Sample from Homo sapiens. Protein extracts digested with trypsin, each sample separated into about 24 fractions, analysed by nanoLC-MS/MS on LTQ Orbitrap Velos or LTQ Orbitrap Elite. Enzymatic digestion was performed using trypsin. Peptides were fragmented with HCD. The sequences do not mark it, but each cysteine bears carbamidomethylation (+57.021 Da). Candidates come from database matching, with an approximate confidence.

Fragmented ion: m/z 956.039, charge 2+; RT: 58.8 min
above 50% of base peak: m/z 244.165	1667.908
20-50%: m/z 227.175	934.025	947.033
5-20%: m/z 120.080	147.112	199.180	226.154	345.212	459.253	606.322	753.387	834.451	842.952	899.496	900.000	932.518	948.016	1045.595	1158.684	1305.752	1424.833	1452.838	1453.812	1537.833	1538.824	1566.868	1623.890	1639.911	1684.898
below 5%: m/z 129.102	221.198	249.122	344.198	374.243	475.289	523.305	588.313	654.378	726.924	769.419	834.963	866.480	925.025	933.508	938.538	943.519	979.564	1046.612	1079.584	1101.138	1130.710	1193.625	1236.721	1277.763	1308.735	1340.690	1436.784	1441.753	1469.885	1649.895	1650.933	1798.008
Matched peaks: 147.112 -> y1 +K, 244.165 -> y2 +P, 345.212 -> y3 +T, 459.253 -> y4 +N, 606.322 -> y5 +F, 753.387 -> y6 +F, 866.480 -> y7 +L, 979.564 -> y8 +I, 1236.721 -> y10 +TR, 654.378 -> y11²⁺ +A, 1436.784 -> y12 +E, 1537.833 -> y13 +T, 769.419 -> y13²⁺, 1684.898 -> y14 +F, 842.952 -> y14²⁺, 899.496 -> y15²⁺ +L, 227.175 -> b2 +IL, 374.243 -> b3 +F, 475.289 -> b4 +T, 932.518 -> b8, 1045.595 -> b9 +I, 523.305 -> b9²⁺, 1158.684 -> b10 +L, 1305.752 -> b11 +F, 1452.838 -> b12 +F, 1566.868 -> b13 +N, 1667.908 -> b14 +T, 834.451 -> b14²⁺, 129.102 -> y1-H2O, 226.154 -> y2-H2O, 588.313 -> y5-H2O, 1649.895 -> b14-H2O, 199.180 -> a2, 1277.763 -> a11, 1424.833 -> a12, 1639.911 -> a14, 947.033 -> prec-H2O²⁺, 249.122 -> internal FT, 120.080 -> F immonium, 900.000 -> y15²⁺ 13C, 1538.824 -> y13 13C
Call: ILFTEATRILFFNTPK
Estimated confidence: very high
Modifications: none; Formula: C92H143N21O23; Calculated mass: 1910.0666 Da; Intensity explained: 83%; Bond coverage: 14 of 15; From protein: 26S proteasome non-ATPase regulatory subunit 8 (PSMD8, P48556); Taxon: Homo sapiens; Order taken from the database: T7-R8